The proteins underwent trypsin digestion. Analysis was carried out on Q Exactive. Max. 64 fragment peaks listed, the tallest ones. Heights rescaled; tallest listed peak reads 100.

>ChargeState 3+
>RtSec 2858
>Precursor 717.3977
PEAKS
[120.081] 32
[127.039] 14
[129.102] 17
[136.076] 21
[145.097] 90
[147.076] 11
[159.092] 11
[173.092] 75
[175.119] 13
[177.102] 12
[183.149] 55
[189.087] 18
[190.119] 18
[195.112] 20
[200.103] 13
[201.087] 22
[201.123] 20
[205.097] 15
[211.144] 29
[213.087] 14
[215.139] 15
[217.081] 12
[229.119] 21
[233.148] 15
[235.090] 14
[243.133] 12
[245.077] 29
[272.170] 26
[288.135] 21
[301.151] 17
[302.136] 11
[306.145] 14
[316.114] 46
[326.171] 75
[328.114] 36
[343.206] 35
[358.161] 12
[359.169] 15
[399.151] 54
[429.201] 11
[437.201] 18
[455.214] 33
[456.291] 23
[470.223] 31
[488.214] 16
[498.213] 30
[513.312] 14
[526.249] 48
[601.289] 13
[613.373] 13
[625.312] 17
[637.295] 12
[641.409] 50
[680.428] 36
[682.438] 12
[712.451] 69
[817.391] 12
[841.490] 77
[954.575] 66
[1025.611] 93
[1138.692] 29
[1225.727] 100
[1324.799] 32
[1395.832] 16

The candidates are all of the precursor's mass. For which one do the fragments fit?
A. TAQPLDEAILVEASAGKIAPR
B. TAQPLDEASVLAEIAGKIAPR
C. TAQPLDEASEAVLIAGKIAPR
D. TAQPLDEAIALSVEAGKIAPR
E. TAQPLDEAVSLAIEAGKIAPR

E. The b and y ion matches total 10 for A, 14 for B, 10 for C, 11 for D and 17 for E.

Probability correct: 0.99
Matched peaks:
175.119: y_1+
272.170: y_2+
343.206: y_3+
456.291: y_4+
641.409: y_6+
712.451: y_7+
841.490: y_8+
954.575: y_9+
1025.611: y_10+
513.312: y_10++
1138.692: y_11+
1225.727: y_12+
613.373: y_12++
1324.799: y_13+
1395.832: y_14+
173.092: b_2+
301.151: b_3+
145.097: a_2+
183.149: int. PL-CO
200.103: int. AQ
201.087: int. EA
201.123: int. SL
211.144: int. PL
215.139: int. IE-CO
217.081: int. DE-CO
229.119: int. LD
243.133: int. IE
245.077: int. DE
316.114: int. DEA
326.171: int. PLD
358.161: int. LDE
429.201: int. LDEA
455.214: int. PLDE
526.249: int. PLDEA